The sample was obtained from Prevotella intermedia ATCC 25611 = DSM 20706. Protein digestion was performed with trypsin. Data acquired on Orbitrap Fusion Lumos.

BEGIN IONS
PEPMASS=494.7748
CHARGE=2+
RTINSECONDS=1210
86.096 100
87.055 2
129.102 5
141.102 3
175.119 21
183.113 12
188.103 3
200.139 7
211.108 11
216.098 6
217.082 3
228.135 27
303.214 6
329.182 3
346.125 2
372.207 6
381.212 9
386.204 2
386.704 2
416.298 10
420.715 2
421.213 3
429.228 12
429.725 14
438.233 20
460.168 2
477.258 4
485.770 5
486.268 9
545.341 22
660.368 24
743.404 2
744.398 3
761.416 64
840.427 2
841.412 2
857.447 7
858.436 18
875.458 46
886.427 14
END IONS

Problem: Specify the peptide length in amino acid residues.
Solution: Number of residues: 8.

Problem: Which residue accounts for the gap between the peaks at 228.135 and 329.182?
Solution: The separation is 101.047, consistent with threonine (T) at residue mass 101.048.

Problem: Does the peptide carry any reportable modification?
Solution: No, none.

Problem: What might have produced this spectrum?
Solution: INTDEIKR
Probability correct: 0.99

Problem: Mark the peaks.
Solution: y1 +R at 175.12 | y2 +K at 303.21 | y3 +I at 416.30 | y4 +E at 545.34 | y5 +D at 660.37 | y6 +T at 761.42 | y6^2 at 381.21 | y7 +N at 875.46 | y7^2 at 438.23 | b2 +IN at 228.14 | b3 +T at 329.18 | y6-H2O at 743.40 | y6-H2O^2 at 372.21 | y7-H2O at 857.45 | y7-NH3 at 858.44 | y7-H2O^2 at 429.23 | b2-NH3 at 211.11 | a2 at 200.14 | parent-H2O^2 at 485.77 | int. NT-CO at 188.10 | int. NT at 216.10 | int. TD at 217.08 | int. TDE at 346.13 | int. NTDE at 460.17 | Imm-L/I at 86.10 | Imm-N at 87.06

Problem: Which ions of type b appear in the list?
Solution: b2 and b3.

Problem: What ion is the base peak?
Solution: The peak at m/z 86.096 is assigned to Imm-L/I, which represents the immonium ion of leucine or isoleucine.